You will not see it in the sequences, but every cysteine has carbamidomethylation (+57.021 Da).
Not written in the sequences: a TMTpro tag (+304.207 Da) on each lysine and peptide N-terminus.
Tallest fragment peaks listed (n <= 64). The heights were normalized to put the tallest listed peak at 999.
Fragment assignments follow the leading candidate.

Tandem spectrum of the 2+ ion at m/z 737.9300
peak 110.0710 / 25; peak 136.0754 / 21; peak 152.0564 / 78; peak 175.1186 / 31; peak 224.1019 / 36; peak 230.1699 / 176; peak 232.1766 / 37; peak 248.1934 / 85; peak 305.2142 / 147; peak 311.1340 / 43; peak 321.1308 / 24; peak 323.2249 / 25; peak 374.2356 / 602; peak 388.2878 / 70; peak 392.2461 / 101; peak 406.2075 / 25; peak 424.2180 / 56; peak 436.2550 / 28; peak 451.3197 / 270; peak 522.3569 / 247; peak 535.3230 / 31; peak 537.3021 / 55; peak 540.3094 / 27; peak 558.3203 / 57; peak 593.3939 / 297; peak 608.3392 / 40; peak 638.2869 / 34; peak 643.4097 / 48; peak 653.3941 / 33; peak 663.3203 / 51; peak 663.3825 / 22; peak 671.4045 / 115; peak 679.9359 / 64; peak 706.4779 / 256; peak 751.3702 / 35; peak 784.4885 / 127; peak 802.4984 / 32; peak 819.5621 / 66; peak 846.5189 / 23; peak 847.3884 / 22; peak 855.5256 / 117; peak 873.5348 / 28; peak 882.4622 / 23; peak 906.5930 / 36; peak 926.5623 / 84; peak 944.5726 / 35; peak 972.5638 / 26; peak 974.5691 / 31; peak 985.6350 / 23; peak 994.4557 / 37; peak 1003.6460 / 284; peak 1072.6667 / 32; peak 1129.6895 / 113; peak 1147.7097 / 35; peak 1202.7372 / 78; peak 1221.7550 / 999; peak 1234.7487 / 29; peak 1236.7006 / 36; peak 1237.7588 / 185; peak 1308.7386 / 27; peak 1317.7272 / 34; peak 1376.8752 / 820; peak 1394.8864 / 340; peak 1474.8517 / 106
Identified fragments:
451.32,y1 +K
522.36,y2 +A
593.39,y3 +A
706.48,y4 +L
819.56,y5 +I
906.59,y6 +S
1003.65,y7 +P
882.46,b5
985.64,y7-H2O
558.32,b3-H3PO4
638.29,b3-H2O
671.40,b4-H3PO4
751.37,b4-H2O
784.49,b5-H3PO4
855.53,b6-H3PO4
926.56,b7-H3PO4
1474.85,p
305.21,whole tag
Top hit: S[+79.9663]PSILAAK
Probability: 0.99
Precursor error: +0.1 ppm
Backbone bonds with an ion: 7 of 7
Measured neutral mass: 1473.845 Da

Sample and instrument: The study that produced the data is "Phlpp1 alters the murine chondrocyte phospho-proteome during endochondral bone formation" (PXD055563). Source organism: Mus musculus. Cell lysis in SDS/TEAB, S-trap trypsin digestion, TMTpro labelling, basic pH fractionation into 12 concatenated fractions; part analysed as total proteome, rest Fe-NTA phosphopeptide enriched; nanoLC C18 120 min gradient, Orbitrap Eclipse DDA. The sample was digested using trypsin.